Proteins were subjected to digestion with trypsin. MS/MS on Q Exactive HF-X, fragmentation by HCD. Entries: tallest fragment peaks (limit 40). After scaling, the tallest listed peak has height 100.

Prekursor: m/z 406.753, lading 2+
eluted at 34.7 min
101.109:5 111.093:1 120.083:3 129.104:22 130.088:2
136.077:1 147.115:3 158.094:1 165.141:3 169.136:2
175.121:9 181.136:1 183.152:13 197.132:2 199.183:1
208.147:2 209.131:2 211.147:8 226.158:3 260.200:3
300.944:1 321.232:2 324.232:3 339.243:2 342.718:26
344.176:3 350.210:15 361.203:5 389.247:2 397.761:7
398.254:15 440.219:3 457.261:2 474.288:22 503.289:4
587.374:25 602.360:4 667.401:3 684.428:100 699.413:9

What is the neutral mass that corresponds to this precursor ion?
The neutral mass is 811.491 Da, from (m/z − 1.00728) × 2.

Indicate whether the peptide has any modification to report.
Nope.

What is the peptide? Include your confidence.
IPVNELK
Est. probability: 0.99
Not ruled out: none

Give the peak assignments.
imm. K 101.11; y1-H2O 129.10; y1-NH3 130.09; y1 147.12; a2 183.15; b2 211.15; y2 260.20; y6++ 350.21; y3 389.25; y4 503.29; y5 602.36; y6 699.41

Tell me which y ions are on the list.
y1, y2, y3, y4, y5 and y6.

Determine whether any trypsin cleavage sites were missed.
Zero missed sites.

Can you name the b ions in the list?
b2.